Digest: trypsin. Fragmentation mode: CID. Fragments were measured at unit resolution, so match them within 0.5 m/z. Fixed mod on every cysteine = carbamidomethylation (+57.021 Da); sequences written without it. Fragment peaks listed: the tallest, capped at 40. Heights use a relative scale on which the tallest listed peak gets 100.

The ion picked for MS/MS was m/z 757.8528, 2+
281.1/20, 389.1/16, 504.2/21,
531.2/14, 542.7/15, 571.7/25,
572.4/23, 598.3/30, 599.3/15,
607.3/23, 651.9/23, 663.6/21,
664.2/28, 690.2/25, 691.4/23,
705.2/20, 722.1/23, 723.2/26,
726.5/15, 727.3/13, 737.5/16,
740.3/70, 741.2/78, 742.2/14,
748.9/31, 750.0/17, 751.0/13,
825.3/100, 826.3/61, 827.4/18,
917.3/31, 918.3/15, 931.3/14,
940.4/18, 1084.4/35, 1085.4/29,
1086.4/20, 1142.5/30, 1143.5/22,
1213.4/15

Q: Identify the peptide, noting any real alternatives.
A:
1. STLEGSDPSHDIEK | confident

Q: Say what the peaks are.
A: 389.1 [y3], 504.2 [y4], 825.3 [y7], 940.4 [y8], 1084.4 [y10], 542.7 [y10 2+], 1213.4 [y11], 607.3 [y11 2+], 690.2 [b7], 598.3 [y11-H2O 2+], 748.9 [precursor-H2O 2+], 826.3 [y7 isotope], 1085.4 [y10 isotope]

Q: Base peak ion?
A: Peak m/z 825.3 -> y7: the last 7 residues (PSHDIEK), charge 1+.

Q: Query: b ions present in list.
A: b7.